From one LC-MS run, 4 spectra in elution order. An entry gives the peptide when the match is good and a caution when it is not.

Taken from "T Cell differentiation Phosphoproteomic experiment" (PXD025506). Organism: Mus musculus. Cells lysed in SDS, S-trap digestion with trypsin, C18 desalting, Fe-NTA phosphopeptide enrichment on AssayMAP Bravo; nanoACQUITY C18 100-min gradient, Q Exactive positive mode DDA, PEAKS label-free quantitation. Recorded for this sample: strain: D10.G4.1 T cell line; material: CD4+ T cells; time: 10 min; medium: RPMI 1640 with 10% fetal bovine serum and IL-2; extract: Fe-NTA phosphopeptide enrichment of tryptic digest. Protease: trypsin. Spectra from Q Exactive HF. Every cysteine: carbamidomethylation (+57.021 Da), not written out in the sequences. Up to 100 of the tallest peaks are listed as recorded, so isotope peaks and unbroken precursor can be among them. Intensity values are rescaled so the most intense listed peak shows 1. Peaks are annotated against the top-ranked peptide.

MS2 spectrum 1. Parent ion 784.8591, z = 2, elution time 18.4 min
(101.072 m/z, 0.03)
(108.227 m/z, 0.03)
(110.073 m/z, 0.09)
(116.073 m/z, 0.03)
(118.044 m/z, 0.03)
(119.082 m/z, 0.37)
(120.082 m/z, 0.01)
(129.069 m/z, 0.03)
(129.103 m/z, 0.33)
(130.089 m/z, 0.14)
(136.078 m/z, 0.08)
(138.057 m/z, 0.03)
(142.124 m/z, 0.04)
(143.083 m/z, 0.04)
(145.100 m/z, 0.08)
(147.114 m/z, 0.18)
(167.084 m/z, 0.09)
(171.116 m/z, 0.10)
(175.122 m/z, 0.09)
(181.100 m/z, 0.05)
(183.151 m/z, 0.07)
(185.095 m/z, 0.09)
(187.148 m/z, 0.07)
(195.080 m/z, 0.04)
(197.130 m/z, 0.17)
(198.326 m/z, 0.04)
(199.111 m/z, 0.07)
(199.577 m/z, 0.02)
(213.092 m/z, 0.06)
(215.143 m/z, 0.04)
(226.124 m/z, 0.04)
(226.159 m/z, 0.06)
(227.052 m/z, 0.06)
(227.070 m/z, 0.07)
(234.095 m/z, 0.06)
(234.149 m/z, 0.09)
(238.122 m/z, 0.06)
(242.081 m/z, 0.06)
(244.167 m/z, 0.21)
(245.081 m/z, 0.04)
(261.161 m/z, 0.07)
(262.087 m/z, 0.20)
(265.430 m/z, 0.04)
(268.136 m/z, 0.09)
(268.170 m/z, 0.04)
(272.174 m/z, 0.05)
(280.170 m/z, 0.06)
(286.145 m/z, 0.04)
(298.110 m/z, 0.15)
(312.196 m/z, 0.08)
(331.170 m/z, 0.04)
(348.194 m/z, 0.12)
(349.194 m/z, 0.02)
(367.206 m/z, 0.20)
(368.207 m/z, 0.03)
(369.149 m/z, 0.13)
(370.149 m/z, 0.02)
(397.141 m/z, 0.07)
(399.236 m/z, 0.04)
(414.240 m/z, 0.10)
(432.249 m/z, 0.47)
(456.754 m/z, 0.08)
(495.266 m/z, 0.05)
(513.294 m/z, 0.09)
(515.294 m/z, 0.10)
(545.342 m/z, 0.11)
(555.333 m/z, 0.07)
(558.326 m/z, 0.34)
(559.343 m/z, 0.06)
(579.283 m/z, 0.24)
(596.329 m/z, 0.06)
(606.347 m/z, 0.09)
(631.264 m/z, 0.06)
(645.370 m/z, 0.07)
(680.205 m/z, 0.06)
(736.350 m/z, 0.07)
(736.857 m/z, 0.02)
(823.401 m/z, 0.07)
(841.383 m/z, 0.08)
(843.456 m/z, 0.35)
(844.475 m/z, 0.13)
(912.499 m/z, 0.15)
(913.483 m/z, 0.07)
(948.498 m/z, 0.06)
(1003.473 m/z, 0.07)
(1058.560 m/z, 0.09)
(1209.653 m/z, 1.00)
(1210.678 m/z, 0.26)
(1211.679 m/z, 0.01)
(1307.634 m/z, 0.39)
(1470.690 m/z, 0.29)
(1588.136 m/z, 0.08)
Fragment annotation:
y1 147.114
y2 261.161
y3 348.194
y5 558.326
y6 645.370
y8 843.456
y12 1307.634
b2 262.087
y1-H2O 129.103
y1-NH3 130.089
y3-NH3 331.170
y9-H3PO4 912.499
y9-H3PO4++ 456.754
y10-H3PO4++ 513.294
y12-H3PO4 1209.653
a2 234.095
y3 iso1 349.194
Candidate: TCPSLS[Phospho]PTSPLSNK
ID confidence: 95%
Formula: C62H106N17O26PS
Calculated monoisotopic mass: 1567.6953 Da
Cleavages seen: 7 of 13
Protein: E3 SUMO-protein ligase PIAS1 (Pias1, O88907)
Residues: 480-493
Taxon: Mus musculus

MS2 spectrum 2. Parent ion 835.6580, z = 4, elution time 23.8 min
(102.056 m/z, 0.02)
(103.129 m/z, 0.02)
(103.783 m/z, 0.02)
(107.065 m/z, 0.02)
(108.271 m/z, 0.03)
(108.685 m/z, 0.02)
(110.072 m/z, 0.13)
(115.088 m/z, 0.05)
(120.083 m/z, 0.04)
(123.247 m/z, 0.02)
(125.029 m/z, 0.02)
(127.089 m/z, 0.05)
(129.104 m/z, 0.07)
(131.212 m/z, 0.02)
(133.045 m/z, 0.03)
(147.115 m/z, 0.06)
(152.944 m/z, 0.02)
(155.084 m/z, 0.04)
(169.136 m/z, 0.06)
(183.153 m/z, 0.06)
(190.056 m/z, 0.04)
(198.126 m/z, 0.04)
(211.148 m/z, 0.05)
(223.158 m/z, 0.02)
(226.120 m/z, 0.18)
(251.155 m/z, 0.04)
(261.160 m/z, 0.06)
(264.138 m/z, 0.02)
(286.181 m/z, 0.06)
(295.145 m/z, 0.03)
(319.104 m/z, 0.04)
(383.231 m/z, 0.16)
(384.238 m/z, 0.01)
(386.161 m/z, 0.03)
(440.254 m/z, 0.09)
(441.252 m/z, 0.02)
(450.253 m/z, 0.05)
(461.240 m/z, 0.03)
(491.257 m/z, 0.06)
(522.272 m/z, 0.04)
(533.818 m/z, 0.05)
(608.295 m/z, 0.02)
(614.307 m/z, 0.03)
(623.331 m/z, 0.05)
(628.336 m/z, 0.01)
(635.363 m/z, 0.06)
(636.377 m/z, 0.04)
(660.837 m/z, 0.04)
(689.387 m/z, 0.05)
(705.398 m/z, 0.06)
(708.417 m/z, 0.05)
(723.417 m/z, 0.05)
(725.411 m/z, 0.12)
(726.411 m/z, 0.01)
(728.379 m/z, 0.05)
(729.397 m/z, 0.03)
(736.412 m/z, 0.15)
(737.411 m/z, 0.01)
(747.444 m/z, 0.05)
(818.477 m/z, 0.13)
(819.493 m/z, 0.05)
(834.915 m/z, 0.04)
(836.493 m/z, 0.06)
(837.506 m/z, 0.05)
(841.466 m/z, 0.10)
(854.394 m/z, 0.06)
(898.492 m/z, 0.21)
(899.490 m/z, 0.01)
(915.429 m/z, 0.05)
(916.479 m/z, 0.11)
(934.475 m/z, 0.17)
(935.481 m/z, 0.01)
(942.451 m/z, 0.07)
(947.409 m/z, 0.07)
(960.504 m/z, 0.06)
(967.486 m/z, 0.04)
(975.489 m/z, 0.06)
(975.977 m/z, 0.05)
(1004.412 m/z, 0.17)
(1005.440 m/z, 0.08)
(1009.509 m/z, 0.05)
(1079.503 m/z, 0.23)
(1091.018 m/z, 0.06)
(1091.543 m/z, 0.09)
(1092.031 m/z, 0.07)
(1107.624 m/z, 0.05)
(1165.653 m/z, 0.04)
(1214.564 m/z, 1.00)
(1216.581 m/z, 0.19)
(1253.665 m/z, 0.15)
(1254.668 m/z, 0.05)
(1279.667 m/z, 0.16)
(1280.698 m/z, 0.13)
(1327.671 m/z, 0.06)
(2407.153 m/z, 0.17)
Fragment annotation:
y1 147.115
y2 261.160
y4 491.257
y8 947.409
y9 1004.412
y11 1214.564
y12 1327.671
y18++ 975.489
y20++ 1091.018
b8 934.475
y1-H2O 129.104
b4-H3PO4 440.254
b6-H3PO4 636.377
b7-H3PO4 723.417
b8-H2O 916.479
a1 102.056
immonium H 110.072
immonium C(cam) 133.045
b8 iso1 935.481
Candidate: EKIS[Phospho]PVSLPQCATGEVVHIPIGPEDDTENK
ID confidence: 80%
Next best: EKISPVS[Phospho]LPQCATGEVVHIPIGPEDDTENK, 5%
Protein: Proliferation marker protein Ki-67 (Mki67, E9PVX6)
Residues: 1731-1760
Taxon: Mus musculus

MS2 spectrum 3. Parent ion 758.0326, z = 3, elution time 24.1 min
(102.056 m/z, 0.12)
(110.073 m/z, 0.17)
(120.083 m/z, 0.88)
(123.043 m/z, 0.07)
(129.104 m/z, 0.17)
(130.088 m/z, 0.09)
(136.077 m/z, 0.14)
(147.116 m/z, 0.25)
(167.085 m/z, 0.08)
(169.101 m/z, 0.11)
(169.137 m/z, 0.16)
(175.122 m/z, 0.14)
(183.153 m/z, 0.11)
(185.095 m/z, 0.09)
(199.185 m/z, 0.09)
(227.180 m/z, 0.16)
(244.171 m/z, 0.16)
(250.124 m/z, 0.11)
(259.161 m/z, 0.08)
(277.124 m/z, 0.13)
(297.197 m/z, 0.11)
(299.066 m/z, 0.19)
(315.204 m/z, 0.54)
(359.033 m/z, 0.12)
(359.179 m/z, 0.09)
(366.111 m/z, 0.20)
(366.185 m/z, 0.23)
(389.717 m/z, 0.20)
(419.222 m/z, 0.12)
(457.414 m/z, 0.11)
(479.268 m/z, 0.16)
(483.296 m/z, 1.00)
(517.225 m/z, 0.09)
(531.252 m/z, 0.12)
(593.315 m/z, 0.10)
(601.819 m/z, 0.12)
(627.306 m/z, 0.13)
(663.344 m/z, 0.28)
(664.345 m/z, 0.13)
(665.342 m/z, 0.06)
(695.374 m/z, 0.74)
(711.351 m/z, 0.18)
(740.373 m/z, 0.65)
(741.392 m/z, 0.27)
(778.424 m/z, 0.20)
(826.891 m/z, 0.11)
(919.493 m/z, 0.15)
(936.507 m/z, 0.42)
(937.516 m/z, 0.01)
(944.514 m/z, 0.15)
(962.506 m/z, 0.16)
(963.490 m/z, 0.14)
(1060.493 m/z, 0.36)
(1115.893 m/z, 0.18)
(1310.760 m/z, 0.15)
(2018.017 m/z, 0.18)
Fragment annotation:
y1 147.116
y3 315.204
y5 483.296
y7 695.374
y10 1060.493
b3 366.185
b4 479.268
b5 593.315
b6 740.373
b7++ 419.222
b8 936.507
y1-H2O 129.104
y1-NH3 130.088
y3-H2O 297.197
y8-H3PO4 778.424
y8-H3PO4++ 389.717
y10-H3PO4 962.506
b8-NH3 919.493
internal PS-H2O 167.085
internal PA 169.101
internal PS 185.095
internal FE 277.124
internal PST[Phospho] 366.111
immonium E 102.056
immonium H 110.073
immonium F 120.083
b8 iso1 937.516
Candidate: LDHINFPVFEPST[Phospho]PDPAPAK
ID confidence: 95%
Formula: C102H151N24O33P
Calculated monoisotopic mass: 2271.0613 Da
Cleavages seen: 11 of 19
Protein: Nonsense-mediated mRNA decay factor SMG8 (Smg8, Q8VE18)
Residues: 645-664
Taxon: Mus musculus

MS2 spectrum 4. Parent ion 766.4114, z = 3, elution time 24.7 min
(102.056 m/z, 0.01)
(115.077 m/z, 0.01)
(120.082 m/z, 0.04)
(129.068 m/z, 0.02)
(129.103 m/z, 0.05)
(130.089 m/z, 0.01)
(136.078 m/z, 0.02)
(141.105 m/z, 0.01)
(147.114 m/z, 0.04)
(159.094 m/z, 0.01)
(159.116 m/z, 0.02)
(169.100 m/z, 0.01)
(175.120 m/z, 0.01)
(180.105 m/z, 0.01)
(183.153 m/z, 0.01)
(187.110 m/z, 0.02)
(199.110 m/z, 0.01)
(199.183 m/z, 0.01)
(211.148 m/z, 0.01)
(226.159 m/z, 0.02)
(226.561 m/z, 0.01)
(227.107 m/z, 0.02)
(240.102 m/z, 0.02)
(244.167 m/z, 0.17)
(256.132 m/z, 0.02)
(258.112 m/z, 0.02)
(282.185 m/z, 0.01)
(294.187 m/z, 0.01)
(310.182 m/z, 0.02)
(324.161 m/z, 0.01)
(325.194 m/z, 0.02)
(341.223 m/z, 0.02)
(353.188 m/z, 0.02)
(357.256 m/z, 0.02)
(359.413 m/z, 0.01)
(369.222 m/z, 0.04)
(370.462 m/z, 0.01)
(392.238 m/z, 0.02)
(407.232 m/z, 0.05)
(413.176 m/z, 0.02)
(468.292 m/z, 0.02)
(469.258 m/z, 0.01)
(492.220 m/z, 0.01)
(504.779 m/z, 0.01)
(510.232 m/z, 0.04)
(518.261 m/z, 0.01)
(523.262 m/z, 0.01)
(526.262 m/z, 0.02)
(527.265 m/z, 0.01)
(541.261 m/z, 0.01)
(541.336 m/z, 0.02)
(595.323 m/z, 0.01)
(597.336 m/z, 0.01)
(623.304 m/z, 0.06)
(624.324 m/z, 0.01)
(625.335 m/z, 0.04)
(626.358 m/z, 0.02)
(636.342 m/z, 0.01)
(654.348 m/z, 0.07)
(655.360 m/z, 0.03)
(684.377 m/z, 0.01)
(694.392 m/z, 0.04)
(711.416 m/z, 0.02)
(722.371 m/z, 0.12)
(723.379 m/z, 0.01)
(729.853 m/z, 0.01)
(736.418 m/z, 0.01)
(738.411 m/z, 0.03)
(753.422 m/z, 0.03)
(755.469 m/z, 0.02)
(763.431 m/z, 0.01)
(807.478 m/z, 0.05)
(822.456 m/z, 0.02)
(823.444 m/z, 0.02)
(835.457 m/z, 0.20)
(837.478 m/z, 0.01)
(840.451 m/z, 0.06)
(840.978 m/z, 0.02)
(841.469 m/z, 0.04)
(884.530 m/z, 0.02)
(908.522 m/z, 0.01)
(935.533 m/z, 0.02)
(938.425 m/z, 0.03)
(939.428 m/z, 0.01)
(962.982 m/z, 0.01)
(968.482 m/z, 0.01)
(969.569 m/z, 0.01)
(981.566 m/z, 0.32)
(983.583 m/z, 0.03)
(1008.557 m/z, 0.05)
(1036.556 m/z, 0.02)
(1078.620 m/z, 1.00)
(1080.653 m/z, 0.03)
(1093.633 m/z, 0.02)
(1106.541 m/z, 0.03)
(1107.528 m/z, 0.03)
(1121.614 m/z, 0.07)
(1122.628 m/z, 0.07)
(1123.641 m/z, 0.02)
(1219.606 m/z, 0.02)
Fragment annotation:
y1 147.114
y2 244.167
y3 357.256
y7 755.469
y9 981.566
y10 1078.620
b2 187.110
b8 938.425
b11 1219.606
y1-H2O 129.103
y1-NH3 130.089
y14-NH3++ 736.418
b2-H2O 169.100
b3-H3PO4 256.132
b7-H3PO4 711.416
b8-H3PO4 840.451
b9-H3PO4++ 469.258
b10-H3PO4++ 504.779
b11-H3PO4 1121.614
a2 159.116
internal PAL 282.185
internal PPEGEL 623.304
immonium E 102.056
b8 iso1 939.428
b11-H3PO4 iso1 1122.628
b11-H3PO4 iso2 1123.641
Candidate: SVS[Phospho]LVKDEPALPPEGELVLPK
ID confidence: 70%
Next best: S[Phospho]VSLVKDEPALPPEGELVLPK, 30%
Protein: NHS-like protein 2 (Nhsl2, B1AXH1)
Residues: 573-593
Taxon: Mus musculus